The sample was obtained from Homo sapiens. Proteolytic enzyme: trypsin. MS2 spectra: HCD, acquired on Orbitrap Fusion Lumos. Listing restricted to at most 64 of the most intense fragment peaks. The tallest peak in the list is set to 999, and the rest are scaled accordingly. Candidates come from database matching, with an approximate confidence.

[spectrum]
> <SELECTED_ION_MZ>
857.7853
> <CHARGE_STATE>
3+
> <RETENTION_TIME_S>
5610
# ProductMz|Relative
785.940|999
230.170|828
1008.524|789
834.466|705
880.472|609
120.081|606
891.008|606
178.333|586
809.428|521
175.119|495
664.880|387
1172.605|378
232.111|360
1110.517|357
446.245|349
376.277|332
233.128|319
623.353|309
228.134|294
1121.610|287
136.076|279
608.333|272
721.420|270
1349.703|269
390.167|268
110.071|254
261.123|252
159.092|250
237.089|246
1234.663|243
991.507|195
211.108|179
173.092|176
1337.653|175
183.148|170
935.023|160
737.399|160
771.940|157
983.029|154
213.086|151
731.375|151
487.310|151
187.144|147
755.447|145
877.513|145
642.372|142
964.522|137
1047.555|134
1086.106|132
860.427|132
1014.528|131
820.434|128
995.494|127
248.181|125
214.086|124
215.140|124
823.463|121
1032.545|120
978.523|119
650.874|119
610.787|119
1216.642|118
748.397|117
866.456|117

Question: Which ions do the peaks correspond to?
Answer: 175.119 y1; 623.353 y5; 809.428 y6; 880.472 y7; 1008.524 y8; 1121.610 y9; 1349.703 y11; 983.029 y14(2+); 1047.555 y15(2+); 1172.605 y17(2+); 228.134 b2; 964.522 b6; 1337.653 b9; 991.507 y8-NH3; 731.375 y12-NH3(2+); 211.108 b2-NH3; 737.399 internal SYEK[+229.1629]; 120.081 imm F; 136.076 imm Y; 159.092 imm W; 230.170 tag ion

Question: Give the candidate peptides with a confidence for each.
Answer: VQSYEK[+229.1629]EEDLLQAWSTFIR (probable, 90%)

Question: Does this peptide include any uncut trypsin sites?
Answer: The peptide has 1, after K6.